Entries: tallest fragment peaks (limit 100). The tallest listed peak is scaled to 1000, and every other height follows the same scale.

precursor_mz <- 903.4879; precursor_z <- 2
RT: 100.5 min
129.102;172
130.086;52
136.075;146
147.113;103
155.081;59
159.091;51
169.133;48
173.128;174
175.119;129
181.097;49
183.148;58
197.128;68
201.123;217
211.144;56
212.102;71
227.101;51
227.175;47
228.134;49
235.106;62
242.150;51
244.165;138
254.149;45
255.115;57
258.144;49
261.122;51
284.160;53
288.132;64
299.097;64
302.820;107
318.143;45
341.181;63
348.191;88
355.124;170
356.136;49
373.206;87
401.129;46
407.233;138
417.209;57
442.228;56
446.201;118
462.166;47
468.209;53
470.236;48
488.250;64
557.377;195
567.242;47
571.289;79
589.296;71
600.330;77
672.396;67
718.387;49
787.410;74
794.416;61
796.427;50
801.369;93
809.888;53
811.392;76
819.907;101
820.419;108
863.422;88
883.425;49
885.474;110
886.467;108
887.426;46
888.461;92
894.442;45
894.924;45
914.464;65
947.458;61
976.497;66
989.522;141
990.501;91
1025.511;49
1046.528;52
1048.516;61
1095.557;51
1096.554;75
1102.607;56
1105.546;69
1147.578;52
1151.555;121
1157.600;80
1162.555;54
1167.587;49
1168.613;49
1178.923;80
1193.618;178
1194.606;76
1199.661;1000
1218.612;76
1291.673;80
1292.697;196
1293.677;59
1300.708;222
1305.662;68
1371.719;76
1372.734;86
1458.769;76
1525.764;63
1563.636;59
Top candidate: SLFSATPLTTDDGVLLR (prob. 99%)
PTMs: none
Explained intensity: 31%
Source protein: Dual E2 ubiquitin-conjugating enzyme/E3 ubiquitin-protein ligase BIRC6 (Birc6, O88738)
Position in protein: 4243-4259
Organism: Mus musculus
Observed mass: 1804.961 Da
Residues whose order the peaks leave open: S1-L2, S4-A5, T10-D11, G13-L16
Matched peaks:
1199.661: y(11)+
1300.708: y(12)+
201.123: b(2)+
557.377: y(5)+
173.128: a(2)+
989.522: y(9)+
175.119: y(1)+
888.461: y(8)+
348.191: b(3)+
600.330: y(11)++
1458.769: y(14)+
589.296: b(6)-H2O+
672.396: y(6)+
488.250: b(5)-H2O+
794.416: y(15)-H2O++
417.209: b(4)-H2O+
1102.607: y(10)+

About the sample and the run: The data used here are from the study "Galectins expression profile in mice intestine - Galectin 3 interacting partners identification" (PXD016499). Biological source: Mus musculus. Conditions of this sample: strain: C57BL/6; material: jejunum enterocytes. The digesting enzyme was trypsin. Peptides were fragmented with HCD.